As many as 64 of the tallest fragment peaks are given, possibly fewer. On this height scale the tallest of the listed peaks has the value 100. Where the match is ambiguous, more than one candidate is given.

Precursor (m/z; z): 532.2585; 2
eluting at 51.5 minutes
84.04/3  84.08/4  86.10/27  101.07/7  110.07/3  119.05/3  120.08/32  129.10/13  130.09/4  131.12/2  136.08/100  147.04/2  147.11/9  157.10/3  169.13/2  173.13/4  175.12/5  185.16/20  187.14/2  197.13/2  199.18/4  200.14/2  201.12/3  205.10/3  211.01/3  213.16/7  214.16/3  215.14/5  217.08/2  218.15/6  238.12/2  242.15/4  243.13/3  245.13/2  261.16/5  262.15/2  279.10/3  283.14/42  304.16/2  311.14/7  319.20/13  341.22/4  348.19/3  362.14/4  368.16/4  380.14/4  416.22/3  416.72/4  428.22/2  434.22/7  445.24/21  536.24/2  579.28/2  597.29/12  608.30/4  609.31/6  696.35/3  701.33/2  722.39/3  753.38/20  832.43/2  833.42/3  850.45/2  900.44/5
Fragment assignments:
y1	147.11
y2	218.15
y3	319.20
y4	434.22
y5	597.29
y6	696.35
y7	753.38
y8	900.44
b2	311.14
b3	368.16
y1-H2O	129.10
y1-NH3	130.09
y2-H2O	200.14
y2-NH3	201.12
y4-H2O	416.22
y5-H2O	579.28
a2	283.14
internal GV	157.10
internal FG	205.10
internal DT	217.08
internal YD	279.10
internal FGV	304.16
internal YDT-H2O	362.14
internal YDT	380.14
Imm-K-NH3	84.08
Imm-F	120.08
Imm-Y	136.08
Proposed sequence: YFGVYDTAK, 99%
Modifications: none; Formula: C51H70N10O15; Calculated monoisotopic mass: 1062.5022 Da; Mass error: +0.2 ppm; Bonds covered: 8 of 8; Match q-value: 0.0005; Observed mass: 1062.502 Da; Cleavage: one end was not made by the enzyme; Residues whose order the peaks leave open: none

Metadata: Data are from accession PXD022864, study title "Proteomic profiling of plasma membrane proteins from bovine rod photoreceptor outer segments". Organisms in this study: Bos taurus and Mus musculus. Sample details: material: retina serial section; section number: 4. Protease for the digest: trypsin. Acquisition: HCD on Q Exactive HF.